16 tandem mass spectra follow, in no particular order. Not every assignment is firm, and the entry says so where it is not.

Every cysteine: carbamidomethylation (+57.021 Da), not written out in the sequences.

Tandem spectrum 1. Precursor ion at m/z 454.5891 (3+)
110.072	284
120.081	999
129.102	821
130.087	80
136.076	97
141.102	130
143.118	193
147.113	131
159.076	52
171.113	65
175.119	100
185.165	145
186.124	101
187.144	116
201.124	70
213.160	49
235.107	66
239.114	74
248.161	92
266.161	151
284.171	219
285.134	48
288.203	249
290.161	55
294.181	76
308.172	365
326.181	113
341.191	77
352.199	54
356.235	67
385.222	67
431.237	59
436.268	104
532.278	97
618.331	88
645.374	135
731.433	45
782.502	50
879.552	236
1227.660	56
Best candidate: DLGRSVFALDLR
Assignment confidence: very low
Also possible: none in contention
Neutral mass: 1360.745 Da
Assignments:
110.072	284	none
120.081	999	immonium F
129.102	821	none
130.087	80	none
136.076	97	none
141.102	130	none
143.118	193	none
147.113	131	none
159.076	52	none
171.113	65	none
175.119	100	y1
185.165	145	none
186.124	101	none
187.144	116	none
201.124	70	a2
213.160	49	none
235.107	66	none
239.114	74	none
248.161	92	none
266.161	151	none
284.171	219	none
285.134	48	none
288.203	249	y2
290.161	55	none
294.181	76	y5 2+
308.172	365	none
326.181	113	none
341.191	77	none
352.199	54	none
356.235	67	none
385.222	67	y3-H2O
431.237	59	none
436.268	104	none
532.278	97	none
618.331	88	none
645.374	135	none
731.433	45	none
782.502	50	none
879.552	236	none
1227.660	56	none

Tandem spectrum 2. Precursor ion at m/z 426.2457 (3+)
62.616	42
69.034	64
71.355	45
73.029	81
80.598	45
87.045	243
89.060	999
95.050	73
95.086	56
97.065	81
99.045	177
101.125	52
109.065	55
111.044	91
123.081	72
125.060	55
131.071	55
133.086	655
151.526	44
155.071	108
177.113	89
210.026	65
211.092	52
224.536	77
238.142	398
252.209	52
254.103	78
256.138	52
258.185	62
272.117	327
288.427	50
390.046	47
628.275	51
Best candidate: unknown
Neutral mass: 1275.715 Da

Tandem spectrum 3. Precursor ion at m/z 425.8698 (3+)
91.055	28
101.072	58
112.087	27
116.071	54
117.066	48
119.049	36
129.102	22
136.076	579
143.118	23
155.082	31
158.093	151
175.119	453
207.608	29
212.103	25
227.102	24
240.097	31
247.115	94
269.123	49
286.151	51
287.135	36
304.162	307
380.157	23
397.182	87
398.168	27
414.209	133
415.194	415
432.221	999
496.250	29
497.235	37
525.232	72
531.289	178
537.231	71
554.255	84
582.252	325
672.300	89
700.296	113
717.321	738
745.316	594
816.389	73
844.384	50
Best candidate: unknown
Neutral mass: 1274.588 Da

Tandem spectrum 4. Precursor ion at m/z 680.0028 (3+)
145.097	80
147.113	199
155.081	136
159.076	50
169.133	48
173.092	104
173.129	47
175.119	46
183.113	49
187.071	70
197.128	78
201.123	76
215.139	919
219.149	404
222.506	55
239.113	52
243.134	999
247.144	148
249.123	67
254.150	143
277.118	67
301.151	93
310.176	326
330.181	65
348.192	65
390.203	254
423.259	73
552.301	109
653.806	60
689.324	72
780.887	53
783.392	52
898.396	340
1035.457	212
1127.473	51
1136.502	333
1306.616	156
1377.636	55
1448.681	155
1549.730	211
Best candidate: no confident match
Neutral mass: 2036.987 Da

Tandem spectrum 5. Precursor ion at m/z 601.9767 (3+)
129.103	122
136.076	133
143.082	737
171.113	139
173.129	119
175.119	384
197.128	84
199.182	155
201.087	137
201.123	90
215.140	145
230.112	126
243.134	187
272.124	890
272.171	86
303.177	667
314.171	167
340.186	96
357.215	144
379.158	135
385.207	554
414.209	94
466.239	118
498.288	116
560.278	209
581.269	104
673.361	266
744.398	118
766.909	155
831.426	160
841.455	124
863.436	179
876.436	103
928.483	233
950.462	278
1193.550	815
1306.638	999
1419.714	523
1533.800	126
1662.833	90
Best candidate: no peptide assigned
Neutral mass: 1802.908 Da

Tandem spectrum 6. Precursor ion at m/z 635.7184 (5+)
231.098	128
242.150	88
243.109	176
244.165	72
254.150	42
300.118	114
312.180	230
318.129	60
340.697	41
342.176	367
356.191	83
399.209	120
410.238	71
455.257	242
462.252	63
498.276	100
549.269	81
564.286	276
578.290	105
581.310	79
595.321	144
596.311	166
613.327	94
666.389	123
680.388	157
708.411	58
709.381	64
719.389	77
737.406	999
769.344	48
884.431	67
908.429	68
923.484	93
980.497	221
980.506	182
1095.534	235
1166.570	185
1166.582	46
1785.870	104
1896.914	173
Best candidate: no confident match
Neutral mass: 3173.556 Da

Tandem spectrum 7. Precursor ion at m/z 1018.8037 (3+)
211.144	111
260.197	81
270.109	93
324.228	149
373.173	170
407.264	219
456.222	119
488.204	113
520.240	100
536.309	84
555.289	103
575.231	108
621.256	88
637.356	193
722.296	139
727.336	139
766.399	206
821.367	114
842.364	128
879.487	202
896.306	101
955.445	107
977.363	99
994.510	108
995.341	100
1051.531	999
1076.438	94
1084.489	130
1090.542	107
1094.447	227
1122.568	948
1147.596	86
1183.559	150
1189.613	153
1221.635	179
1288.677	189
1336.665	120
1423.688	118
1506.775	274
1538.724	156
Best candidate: no peptide assigned
Neutral mass: 3053.389 Da

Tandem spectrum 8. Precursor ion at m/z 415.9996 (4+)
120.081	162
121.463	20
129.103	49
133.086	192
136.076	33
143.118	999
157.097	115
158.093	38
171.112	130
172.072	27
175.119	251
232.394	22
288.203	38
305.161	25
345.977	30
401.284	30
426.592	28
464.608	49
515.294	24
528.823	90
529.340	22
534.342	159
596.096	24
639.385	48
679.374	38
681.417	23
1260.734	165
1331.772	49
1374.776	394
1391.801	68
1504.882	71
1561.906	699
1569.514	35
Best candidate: VGINGFGRIGRIVFR
Assignment confidence: high
Also possible: none in contention
Mods: none
Calculated monoisotopic mass: 1659.9685 Da
Precursor error: +0.5 ppm
Protein match: Glyceraldehyde-3-phosphate dehydrogenase (BJF96_g223, A0A2J8EG89)
Position in protein: 6-20
Neutral mass: 1659.969 Da
Assignments:
120.081	162	immonium F
121.463	20	none
129.103	49	a2
133.086	192	none
136.076	33	none
143.118	999	GI-CO internal
157.097	115	b2
158.093	38	y1-NH3
171.112	130	GI internal
172.072	27	NG internal
175.119	251	y1
232.394	22	none
288.203	38	none
305.161	25	y2-NH3
345.977	30	none
401.284	30	none
426.592	28	y11 3+
464.608	49	y12 3+
515.294	24	none
528.823	90	y9-NH3 2+
529.340	22	none
534.342	159	y4
596.096	24	none
639.385	48	y11 2+
679.374	38	none
681.417	23	none
1260.734	165	y11-NH3
1331.772	49	none
1374.776	394	y12-NH3
1391.801	68	y12
1504.882	71	y13
1561.906	699	y14
1569.514	35	none

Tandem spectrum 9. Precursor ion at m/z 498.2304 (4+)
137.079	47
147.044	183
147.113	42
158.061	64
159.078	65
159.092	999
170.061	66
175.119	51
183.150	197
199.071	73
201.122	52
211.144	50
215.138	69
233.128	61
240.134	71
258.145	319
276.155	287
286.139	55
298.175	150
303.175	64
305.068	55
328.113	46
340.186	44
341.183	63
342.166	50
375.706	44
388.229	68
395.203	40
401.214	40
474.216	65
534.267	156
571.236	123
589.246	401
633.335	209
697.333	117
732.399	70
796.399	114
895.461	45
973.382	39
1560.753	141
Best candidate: not identified
Neutral mass: 1988.892 Da

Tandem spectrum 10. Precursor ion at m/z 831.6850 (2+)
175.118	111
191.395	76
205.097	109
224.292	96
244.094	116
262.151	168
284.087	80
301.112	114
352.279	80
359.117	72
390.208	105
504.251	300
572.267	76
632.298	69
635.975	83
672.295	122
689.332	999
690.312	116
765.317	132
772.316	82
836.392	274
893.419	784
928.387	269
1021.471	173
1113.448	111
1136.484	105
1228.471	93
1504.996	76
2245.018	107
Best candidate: unassigned
Neutral mass: 1661.355 Da

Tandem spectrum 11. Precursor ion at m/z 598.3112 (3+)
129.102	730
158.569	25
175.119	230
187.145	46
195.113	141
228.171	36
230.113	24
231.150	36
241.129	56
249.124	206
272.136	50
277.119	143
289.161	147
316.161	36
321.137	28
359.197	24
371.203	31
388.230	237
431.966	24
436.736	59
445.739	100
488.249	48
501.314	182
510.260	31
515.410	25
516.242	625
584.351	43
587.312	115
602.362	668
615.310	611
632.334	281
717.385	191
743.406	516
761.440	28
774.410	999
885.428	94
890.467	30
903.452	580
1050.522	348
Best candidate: no reliable match
Neutral mass: 1791.912 Da

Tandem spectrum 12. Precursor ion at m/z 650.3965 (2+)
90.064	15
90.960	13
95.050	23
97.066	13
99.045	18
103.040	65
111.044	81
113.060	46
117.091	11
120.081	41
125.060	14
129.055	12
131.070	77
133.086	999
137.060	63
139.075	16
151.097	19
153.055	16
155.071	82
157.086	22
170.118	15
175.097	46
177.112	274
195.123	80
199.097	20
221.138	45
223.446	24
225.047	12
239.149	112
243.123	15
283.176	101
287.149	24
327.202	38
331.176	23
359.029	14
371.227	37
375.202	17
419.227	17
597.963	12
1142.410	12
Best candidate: none found
Neutral mass: 1298.778 Da

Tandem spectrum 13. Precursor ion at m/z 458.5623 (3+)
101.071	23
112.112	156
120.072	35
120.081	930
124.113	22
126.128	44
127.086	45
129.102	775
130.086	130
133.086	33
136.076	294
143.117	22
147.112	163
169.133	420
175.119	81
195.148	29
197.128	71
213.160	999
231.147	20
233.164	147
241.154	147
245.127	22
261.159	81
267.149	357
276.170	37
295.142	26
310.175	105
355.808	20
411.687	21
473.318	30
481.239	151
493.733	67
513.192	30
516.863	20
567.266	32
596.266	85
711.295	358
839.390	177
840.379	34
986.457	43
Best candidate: none found
Neutral mass: 1372.665 Da

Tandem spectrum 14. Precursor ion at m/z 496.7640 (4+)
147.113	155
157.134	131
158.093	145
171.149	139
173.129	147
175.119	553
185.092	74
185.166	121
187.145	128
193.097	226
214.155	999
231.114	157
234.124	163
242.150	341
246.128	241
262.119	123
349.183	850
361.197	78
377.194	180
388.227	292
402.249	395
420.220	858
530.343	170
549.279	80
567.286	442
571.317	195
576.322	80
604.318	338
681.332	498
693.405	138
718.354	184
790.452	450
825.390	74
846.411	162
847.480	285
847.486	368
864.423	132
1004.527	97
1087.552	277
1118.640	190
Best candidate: none found
Neutral mass: 1983.027 Da

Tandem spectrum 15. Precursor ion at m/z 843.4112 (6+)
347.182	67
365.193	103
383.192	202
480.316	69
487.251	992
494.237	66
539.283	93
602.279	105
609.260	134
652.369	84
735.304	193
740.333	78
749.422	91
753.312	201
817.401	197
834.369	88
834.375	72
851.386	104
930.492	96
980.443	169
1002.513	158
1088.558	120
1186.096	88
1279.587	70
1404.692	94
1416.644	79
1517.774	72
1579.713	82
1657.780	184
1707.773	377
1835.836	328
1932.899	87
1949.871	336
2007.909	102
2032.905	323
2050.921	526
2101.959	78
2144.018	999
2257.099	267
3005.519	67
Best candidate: not identified
Neutral mass: 5054.424 Da

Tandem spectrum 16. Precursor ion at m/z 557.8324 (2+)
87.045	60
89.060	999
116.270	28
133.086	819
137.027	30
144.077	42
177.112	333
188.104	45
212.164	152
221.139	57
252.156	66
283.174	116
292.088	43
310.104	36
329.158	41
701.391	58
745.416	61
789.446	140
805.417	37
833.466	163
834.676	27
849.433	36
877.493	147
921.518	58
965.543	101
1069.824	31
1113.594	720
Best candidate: unassigned
Neutral mass: 1113.650 Da

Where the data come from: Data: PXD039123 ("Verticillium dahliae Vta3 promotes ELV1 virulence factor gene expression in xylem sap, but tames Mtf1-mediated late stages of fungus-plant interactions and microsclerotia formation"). The sample was sourced from Verticillium dahliae JR2. Digest: trypsin. Which instrument? Q Exactive HF. The software merged each recognised isotope cluster into one peak at charge 1.